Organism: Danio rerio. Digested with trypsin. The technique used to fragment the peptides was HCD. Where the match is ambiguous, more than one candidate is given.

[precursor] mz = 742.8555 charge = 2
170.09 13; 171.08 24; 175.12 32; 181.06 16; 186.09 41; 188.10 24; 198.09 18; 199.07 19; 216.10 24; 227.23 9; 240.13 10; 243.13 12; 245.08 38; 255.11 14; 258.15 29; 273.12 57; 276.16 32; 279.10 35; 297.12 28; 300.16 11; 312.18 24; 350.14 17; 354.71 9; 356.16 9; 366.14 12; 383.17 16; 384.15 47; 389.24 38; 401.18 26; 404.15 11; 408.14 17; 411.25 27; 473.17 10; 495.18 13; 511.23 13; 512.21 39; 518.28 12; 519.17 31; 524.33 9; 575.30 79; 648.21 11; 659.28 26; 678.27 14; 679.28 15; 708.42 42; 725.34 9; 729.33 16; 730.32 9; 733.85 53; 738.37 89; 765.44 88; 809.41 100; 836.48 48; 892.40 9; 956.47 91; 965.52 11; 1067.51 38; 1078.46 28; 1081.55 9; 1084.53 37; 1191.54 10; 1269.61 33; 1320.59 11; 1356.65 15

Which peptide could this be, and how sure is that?
QSGQQFAYGELEK, very strong

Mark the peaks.
int(GQ) at 186.09, a2 at 188.10, b2-H2O at 198.09, b2-NH3 at 199.07, b2 at 216.10, int(EL) at 243.13, b3-H2O at 255.11, y2-H2O at 258.15, b3 at 273.12, y2 at 276.16, int(GEL) at 300.16, int(YGE) at 350.14, b4-H2O at 383.17, b4-NH3 at 384.15, y3 at 389.24, b4 at 401.18, b5-H2O at 511.23, b5-NH3 at 512.21, y4 at 518.28, y5 at 575.30, b6-NH3 at 659.28, b7-H2O at 729.33, precursor-H2O²⁺ at 733.85, y6 at 738.37, y7 at 809.41, b8-H2O at 892.40, y8 at 956.47, y9-NH3 at 1067.51, b10-H2O at 1078.46, y9 at 1084.53, b11-H2O at 1191.54, y11 at 1269.61, b12-H2O at 1320.59, y12 at 1356.65

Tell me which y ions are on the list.
y2, y3, y4, y5, y6, y7, y8, y9, y11 and y12.

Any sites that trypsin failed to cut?
None present.